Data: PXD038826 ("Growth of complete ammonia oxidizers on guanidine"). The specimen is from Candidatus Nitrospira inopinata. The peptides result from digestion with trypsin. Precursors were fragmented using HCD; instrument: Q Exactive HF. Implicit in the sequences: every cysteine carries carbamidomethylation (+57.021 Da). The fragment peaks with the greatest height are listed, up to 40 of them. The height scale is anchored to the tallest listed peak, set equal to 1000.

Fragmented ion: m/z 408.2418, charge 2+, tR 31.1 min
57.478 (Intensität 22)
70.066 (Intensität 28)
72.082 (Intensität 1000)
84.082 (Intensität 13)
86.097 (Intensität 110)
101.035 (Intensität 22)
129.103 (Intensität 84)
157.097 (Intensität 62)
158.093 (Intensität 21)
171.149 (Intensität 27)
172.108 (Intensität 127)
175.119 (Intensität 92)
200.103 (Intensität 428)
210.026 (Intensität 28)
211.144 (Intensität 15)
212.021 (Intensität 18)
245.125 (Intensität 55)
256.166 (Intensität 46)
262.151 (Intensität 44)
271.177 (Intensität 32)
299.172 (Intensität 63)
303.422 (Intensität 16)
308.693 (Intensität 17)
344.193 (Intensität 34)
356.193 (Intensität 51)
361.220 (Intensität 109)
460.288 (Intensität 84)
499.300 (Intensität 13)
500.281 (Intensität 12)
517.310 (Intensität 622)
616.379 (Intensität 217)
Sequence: [Carbamyl]-GVVGVVSR, fairly confident, 90%
Mods: carbamylation on the N-terminus
Molecular formula: C34H62N12O11
Theoretical neutral mass: 814.4661 Da
Share of listed intensity explained: 92%
Cleavages seen: 7 of 7
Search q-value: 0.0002
Taxon: Candidatus Nitrospira
Order taken from the database: none
Fragment assignments: 175.12: y1 +R, 262.15: y2 +S, 361.22: y3 +V, 460.29: y4 +V, 517.31: y5 +G, 616.38: y6 +V, 308.69: y6++, 101.04: b1 +[Carbamyl]-G, 200.10: b2 +V, 299.17: b3 +V, 356.19: b4 +G, 158.09: y1-NH3, 245.13: y2-NH3, 344.19: y3-NH3, 499.30: y5-H2O, 500.28: y5-NH3, 172.11: a2, 271.18: a3, 129.10: int. VG-CO, 157.10: int. VG, 256.17: int. VVG, 72.08: V immonium